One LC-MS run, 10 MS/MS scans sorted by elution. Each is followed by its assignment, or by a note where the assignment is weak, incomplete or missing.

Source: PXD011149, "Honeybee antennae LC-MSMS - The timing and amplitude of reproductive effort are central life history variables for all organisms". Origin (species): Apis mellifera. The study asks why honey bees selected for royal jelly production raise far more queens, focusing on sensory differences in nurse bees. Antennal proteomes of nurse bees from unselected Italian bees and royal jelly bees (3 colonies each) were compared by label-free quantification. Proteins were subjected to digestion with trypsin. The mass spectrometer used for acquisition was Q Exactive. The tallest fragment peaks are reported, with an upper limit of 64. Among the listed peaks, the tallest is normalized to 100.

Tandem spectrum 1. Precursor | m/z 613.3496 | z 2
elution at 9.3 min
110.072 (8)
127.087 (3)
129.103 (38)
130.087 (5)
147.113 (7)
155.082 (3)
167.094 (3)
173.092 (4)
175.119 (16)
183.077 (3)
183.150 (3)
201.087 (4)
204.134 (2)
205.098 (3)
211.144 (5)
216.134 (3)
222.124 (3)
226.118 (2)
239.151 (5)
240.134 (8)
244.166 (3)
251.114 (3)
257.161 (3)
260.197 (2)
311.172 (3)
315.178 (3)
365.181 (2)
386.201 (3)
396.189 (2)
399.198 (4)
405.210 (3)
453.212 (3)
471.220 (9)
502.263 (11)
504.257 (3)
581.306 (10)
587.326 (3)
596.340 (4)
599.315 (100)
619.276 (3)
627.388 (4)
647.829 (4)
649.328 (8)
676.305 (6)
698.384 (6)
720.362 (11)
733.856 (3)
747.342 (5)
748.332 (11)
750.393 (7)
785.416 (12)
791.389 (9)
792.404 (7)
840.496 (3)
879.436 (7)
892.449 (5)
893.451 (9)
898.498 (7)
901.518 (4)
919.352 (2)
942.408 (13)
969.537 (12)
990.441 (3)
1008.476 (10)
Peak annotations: {"147.113": "y1+ +K", "204.134": "y2+ +G", "405.210": "y5+ +GGS", "502.263": "y6+ +P", "599.315": "y7+ +P", "698.384": "y8+ +V", "785.416": "y9+ +S", "898.498": "y10+ +I", "969.537": "y11+ +A", "257.161": "b2+ +KQ", "627.388": "b6+", "129.103": "y1-H2O+", "130.087": "y1-NH3+", "581.306": "y7-H2O+", "239.151": "b2-H2O+", "240.134": "b2-NH3+", "311.172": "b3-NH3+", "127.087": "internal PG-CO", "155.082": "internal PG", "396.189": "internal PPGGS", "453.212": "internal PPGGSG"}
Proposed sequence: KQAISVPPGGSGK - secure, 99%

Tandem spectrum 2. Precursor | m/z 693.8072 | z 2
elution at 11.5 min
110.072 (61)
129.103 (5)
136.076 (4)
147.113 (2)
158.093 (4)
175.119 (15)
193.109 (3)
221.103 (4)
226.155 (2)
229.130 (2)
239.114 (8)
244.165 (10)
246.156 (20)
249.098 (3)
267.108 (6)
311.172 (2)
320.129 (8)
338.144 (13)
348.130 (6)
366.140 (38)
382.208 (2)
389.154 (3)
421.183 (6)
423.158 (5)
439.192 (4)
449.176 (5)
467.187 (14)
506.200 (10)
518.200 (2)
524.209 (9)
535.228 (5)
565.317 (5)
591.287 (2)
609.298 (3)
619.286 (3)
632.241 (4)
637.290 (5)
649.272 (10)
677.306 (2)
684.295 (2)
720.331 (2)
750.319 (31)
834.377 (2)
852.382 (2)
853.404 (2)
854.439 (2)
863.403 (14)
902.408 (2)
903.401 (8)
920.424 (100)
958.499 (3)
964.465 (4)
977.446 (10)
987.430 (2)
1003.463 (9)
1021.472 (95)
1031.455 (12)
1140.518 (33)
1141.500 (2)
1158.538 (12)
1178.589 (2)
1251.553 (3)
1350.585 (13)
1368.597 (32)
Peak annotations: {"175.119": "y1+ +R", "246.156": "y2+ +A", "535.228": "y4+ +C(cam)E", "649.272": "y5+ +N", "750.319": "y6+ +T", "863.403": "y7+ +L", "920.424": "y8+ +G", "1021.472": "y9+ +T", "1158.538": "y10+ +H", "366.140": "b3+ +(ac)-GEH", "467.187": "b4+ +T", "524.209": "b5+ +G", "637.290": "b6+ +L", "852.382": "b8+ +TN", "158.093": "y1-NH3+", "229.130": "y2-NH3+", "518.200": "y4-NH3+", "632.241": "y5-NH3+", "902.408": "y8-H2O+", "903.401": "y8-NH3+", "1003.463": "y9-H2O+", "1140.518": "y10-H2O+", "1141.500": "y10-NH3+", "348.130": "b3-H2O+", "449.176": "b4-H2O+", "506.200": "b5-H2O+", "619.286": "b6-H2O+", "720.331": "b7-H2O+", "834.377": "b8-H2O+", "338.144": "a3+", "439.192": "a4+", "609.298": "a6+", "221.103": "internal HT-H2O", "239.114": "internal HT", "249.098": "internal EH-H2O", "267.108": "internal EH", "110.072": "immonium H"}
Proposed sequence: (ac)-GEHTGLTNC(cam)EAR - secure, 99%

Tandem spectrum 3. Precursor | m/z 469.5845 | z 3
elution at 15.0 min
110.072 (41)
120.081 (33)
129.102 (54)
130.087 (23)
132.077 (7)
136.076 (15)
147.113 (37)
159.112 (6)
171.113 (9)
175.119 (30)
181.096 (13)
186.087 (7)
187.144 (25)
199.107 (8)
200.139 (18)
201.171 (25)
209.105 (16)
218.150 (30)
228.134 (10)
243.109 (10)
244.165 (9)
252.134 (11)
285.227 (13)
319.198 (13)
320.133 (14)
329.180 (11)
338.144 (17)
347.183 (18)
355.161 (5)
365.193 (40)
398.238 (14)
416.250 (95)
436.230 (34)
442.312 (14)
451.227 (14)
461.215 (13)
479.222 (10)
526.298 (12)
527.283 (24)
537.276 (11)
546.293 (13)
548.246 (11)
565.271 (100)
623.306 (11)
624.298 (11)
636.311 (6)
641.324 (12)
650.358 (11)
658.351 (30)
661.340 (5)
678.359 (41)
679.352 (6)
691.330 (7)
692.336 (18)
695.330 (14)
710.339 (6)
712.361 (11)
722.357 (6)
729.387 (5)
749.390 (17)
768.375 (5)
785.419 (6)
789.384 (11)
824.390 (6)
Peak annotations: {"147.113": "y1+ +K", "218.150": "y2+ +A", "319.198": "y3+ +T", "416.250": "y4+ +P", "658.351": "y6+ +NQ", "729.387": "y7+ +A", "228.134": "b2+ +NI", "365.193": "b3+ +H", "436.230": "b4+ +A", "565.271": "b5+ +E", "678.359": "b6+ +I", "749.390": "b7+ +A", "129.102": "y1-H2O+", "130.087": "y1-NH3+", "398.238": "y4-H2O+", "526.298": "y5-H2O+", "527.283": "y5-NH3+", "641.324": "y6-NH3+", "712.361": "y7-NH3+", "347.183": "b3-H2O+", "548.246": "b5-NH3+", "200.139": "a2+", "537.276": "a5+", "650.358": "a6+", "171.113": "internal PT-CO", "181.096": "internal PT-H2O", "186.087": "internal AN", "199.107": "internal PT", "209.105": "internal HA", "243.109": "internal NQ", "320.133": "internal HAE-H2O", "338.144": "internal HAE", "451.227": "internal IHAE", "110.072": "immonium H"}
Proposed sequence: NIHAEIANQPTAK - secure, 99%

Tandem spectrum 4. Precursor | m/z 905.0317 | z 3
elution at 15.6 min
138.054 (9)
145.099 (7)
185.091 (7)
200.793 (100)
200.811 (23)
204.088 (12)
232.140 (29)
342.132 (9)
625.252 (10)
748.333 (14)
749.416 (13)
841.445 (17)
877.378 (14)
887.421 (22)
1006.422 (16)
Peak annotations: {"232.140": "y2+ +GR", "748.333": "y7+", "877.378": "y8+ +E", "1006.422": "y9+ +E", "342.132": "b3+ +DPE", "185.091": "a2+"}
Proposed sequence: DPETNSC(cam)KDKDEC(cam)QEEGIC(cam)ADGR - uncertain, 60%; alternatively none of these - uncertain, 40%

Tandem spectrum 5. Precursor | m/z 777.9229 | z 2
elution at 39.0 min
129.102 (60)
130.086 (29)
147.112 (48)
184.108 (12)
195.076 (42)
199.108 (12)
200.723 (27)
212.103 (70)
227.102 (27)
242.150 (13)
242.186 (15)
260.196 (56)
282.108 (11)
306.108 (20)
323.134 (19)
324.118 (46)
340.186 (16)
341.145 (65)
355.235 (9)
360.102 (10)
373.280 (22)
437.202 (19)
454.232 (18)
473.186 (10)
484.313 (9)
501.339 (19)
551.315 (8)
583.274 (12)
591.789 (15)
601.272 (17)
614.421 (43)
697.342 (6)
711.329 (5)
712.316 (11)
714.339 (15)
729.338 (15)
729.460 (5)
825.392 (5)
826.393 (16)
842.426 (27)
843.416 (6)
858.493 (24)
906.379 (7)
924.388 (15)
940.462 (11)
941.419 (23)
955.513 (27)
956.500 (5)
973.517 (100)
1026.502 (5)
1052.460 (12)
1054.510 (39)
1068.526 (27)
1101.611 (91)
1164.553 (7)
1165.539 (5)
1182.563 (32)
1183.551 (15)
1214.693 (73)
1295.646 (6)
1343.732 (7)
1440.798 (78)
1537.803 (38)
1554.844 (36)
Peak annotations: {"147.112": "y1+ +K", "260.196": "y2+ +L", "373.280": "y3+ +I", "501.339": "y4+ +Q", "614.421": "y5+ +I", "858.493": "y7+ +ED", "973.517": "y8+ +D", "1101.611": "y9+ +K", "551.315": "y9++", "1214.693": "y10+ +L", "1343.732": "y11+ +E", "1440.798": "y12+ +P", "212.103": "b2+ +NP", "341.145": "b3+ +E", "454.232": "b4+ +L", "697.342": "b6+ +KD", "826.393": "b7+ +E", "941.419": "b8+ +D", "1054.510": "b9+ +I", "1182.563": "b10+ +Q", "591.789": "b10++", "1295.646": "b11+ +I", "129.102": "y1-H2O+", "130.086": "y1-NH3+", "242.186": "y2-H2O+", "484.313": "y4-NH3+", "955.513": "y8-H2O+", "956.500": "y8-NH3+", "195.076": "b2-NH3+", "323.134": "b3-H2O+", "324.118": "b3-NH3+", "437.202": "b4-NH3+", "924.388": "b8-NH3+", "1164.553": "b10-H2O+", "1165.539": "b10-NH3+", "583.274": "b10-NH3++", "184.108": "a2+", "1026.502": "a9+", "1554.844": "p+", "199.108": "internal PE-CO", "227.102": "internal PE", "242.150": "internal IQ", "340.186": "internal PEL", "355.235": "internal IQI", "360.102": "internal DED", "473.186": "internal DEDI"}
Proposed sequence: NPELKDEDIQILK - secure, 99%

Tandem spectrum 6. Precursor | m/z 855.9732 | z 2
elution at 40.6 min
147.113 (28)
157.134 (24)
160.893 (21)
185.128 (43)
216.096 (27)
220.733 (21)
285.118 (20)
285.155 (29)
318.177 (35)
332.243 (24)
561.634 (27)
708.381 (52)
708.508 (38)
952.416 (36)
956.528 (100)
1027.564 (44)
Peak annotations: {"147.113": "y1+ +K", "318.177": "y3+ +NG", "185.128": "b2+ +LA", "157.134": "a2+", "216.096": "internal NT", "285.155": "internal AVN"}
Proposed sequence: LAVNTGQAPESVLINGK - probable, 90%

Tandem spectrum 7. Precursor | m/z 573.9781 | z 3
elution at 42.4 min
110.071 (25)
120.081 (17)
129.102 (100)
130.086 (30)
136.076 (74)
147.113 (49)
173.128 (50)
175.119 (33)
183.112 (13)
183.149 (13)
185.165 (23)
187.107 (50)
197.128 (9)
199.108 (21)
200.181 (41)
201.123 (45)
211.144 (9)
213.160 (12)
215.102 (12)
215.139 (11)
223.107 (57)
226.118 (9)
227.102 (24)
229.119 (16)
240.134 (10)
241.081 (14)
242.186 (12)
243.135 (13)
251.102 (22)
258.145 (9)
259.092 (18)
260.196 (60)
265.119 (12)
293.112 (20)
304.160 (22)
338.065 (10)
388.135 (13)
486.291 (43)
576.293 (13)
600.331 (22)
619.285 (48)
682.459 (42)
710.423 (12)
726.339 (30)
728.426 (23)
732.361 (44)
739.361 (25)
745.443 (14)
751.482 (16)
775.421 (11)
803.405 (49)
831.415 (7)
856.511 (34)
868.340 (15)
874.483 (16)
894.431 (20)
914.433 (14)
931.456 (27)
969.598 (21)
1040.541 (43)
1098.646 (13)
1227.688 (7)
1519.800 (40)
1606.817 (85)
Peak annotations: {"147.113": "y1+ +K", "260.196": "y2+ +L", "486.291": "y4+ +PE", "600.331": "y5+ +N", "728.426": "y6+ +K", "856.511": "y7+ +K", "969.598": "y8+ +L", "1098.646": "y9+ +E", "1227.688": "y10+ +E", "1519.800": "y12+ +YE", "1606.817": "y13+ +S", "201.123": "b2+ +IS", "129.102": "y1-H2O+", "130.086": "y1-NH3+", "242.186": "y2-H2O+", "710.423": "y6-H2O+", "183.112": "b2-H2O+", "173.128": "a2+", "388.135": "internal EEE", "136.076": "immonium Y"}
Proposed sequence: ISYEEELKKNPELK - secure, 99%

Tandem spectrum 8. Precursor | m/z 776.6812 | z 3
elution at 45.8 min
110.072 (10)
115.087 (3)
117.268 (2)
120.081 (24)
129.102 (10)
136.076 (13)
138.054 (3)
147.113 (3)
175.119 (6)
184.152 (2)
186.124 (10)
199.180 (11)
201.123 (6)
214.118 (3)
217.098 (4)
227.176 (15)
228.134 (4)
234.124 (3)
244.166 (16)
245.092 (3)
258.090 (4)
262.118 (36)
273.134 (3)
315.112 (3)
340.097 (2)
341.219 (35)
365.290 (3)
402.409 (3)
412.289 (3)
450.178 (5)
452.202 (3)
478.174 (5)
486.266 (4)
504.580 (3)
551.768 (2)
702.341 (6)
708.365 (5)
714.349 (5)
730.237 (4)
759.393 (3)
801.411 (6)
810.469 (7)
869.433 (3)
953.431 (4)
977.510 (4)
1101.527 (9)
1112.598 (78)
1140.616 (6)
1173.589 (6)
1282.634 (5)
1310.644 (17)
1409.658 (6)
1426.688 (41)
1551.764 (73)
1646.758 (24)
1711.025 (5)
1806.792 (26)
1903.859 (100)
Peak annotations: {"175.119": "y1+ +R", "1101.527": "y9+", "1426.688": "y12+ +PID", "1646.758": "y14+ +GY", "1806.792": "y15+ +C(cam)", "1903.859": "y16+ +P", "262.118": "b2+ +FN", "1409.658": "y12-NH3+", "245.092": "b2-NH3+", "234.124": "a2+", "186.124": "internal VN-CO", "214.118": "internal VN", "258.090": "internal PC(cam)", "315.112": "internal PC(cam)G", "478.174": "internal YPC(cam)G", "120.081": "immonium F", "136.076": "immonium Y"}
Proposed sequence: FNYPC(cam)GYPIDVNC(cam)EGRPNR - probable, 90%
Probably mixed in: LLNVPTIVSEQNPK [z=2] - y1+ 147.113, b2+ 227.176, y2+ 244.166, b3+ 341.219, y4+ 486.266, y6+ 702.341, y7+ 801.411, y10+ 1112.598

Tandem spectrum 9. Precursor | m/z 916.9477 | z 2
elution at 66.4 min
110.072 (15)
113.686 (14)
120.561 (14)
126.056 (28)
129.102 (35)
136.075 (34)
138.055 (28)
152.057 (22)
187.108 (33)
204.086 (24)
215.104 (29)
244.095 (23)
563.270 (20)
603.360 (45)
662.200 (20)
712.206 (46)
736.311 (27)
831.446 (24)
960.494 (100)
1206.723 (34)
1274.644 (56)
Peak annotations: {"831.446": "y7+", "960.494": "y8+ +E", "1274.644": "y11+ +NSL", "215.104": "b2+ +DV", "187.108": "a2+"}
Proposed sequence: DVDQTNSLELDDISLR - probable, 90%

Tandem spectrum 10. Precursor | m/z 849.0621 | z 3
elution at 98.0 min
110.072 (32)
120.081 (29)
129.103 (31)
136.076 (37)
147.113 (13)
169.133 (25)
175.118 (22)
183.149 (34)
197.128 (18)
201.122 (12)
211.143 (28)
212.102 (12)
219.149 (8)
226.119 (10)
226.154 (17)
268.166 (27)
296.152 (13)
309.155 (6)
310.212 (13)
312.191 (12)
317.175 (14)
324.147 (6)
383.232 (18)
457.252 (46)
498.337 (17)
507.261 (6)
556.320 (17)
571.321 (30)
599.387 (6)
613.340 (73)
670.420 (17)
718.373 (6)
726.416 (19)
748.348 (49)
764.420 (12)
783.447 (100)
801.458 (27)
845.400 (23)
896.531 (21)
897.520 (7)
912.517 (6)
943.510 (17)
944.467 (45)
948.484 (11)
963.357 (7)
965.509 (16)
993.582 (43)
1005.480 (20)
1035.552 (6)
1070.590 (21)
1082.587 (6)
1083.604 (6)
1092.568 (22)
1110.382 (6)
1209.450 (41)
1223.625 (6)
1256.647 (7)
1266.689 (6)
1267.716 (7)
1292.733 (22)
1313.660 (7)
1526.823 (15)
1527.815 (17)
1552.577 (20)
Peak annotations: {"175.118": "y1+ +R", "457.252": "y4+ +GPQ", "556.320": "y5+ +V", "613.340": "y6+ +G", "783.447": "y8+ +GL", "896.531": "y9+ +L", "993.582": "y10+ +P", "1223.625": "y12+ +DD", "1209.450": "b10+", "1552.577": "b13+ +IDD", "219.149": "a2+", "268.166": "internal PLG", "110.072": "immonium H", "120.081": "immonium F"}
Proposed sequence: VFSFHDDDMDIDDPLGLGVGPQR - probable, 90%